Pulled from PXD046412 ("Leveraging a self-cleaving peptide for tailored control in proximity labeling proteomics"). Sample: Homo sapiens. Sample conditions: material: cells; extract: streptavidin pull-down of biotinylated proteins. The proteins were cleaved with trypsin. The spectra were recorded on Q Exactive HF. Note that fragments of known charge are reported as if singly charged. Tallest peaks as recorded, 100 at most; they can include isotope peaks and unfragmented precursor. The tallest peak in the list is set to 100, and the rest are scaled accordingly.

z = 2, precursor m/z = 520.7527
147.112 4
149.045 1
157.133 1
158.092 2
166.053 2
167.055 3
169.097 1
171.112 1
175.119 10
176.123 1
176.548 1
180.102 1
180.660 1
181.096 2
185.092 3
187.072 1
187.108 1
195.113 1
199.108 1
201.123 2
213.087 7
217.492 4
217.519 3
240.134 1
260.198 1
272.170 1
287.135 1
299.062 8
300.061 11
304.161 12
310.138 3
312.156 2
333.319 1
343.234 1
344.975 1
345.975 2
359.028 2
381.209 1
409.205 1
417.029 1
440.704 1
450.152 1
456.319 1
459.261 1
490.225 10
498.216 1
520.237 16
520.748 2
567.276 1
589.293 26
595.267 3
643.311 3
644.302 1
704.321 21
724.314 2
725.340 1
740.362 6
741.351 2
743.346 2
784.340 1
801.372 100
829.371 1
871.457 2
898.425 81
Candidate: AAPPDVGEER (99%)
PTMs: none; Formula: C43H69N13O17; Monoisotopic mass: 1039.4934 Da; Mass error: -2.5 ppm; Protein: 7SK snRNA methylphosphate capping enzyme (MEPCE, Q7L2J0); Observed mass: 1039.491 Da; Residues whose order the peaks leave open: G7-E8
Peaks accounted for: 158.092 y1-NH3 | 169.097 internal-AP | 175.119 y1 | 176.123 y1 isotope | 185.092 internal-PD-CO | 187.072 internal-GE | 195.113 internal-PP | 213.087 internal-PD | 240.134 b3 | 287.135 y2-NH3 | 304.161 y2 | 310.138 internal-PPD | 312.156 internal-PDV | 409.205 internal-PPDV | 490.225 y4 | 498.216 internal-PDVGE | 589.293 y5 | 595.267 internal-PPDVGE | 704.321 y6 | 784.340 y7-NH3 | 801.372 y7 | 898.425 y8